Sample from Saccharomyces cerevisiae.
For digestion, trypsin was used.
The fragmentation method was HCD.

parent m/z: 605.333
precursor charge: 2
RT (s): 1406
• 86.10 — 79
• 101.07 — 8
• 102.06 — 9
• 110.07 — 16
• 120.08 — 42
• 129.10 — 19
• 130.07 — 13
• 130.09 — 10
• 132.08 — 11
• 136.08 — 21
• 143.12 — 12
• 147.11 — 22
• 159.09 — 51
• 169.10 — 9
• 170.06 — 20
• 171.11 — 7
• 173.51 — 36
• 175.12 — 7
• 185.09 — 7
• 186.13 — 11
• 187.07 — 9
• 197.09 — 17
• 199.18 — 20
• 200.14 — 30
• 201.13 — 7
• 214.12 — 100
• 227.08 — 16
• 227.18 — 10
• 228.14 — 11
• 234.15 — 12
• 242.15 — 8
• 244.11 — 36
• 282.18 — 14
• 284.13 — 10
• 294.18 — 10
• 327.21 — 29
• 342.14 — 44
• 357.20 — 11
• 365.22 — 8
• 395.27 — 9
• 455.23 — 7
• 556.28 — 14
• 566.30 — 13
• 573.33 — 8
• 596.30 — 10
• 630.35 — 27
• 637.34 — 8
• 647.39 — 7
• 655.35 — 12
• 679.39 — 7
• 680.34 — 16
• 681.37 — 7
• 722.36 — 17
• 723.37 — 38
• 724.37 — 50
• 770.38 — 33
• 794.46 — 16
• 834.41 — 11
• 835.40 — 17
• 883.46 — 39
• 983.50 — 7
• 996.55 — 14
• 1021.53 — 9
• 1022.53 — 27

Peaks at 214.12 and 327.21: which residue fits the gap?
The peaks are 113.09 apart, matching leucine or isoleucine (L/I) with residue mass 113.08.

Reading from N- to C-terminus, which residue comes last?
Aspartate [D].

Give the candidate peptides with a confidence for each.
VNILDVTLHAD
Estimated confidence: confident, 99%
Runners-up: none

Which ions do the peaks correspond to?
L/I immonium at 86.10, H immonium at 110.07, a(2) at 186.13, y(2)-H2O at 187.07, b(2)-NH3 at 197.09, b(2) at 214.12, b(3) at 327.21, y(3) at 342.14, y(4) at 455.23, y(5) at 556.28, y(6)-H2O at 637.34, y(6) at 655.35, y(7) at 770.38, y(8) at 883.46, y(9) at 996.55

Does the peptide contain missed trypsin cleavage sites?
It has none.

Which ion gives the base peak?
You are looking at b(2) at m/z 214.12, which corresponds to the first 2 residues (VN), charge 1+.

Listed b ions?
b2 and b3.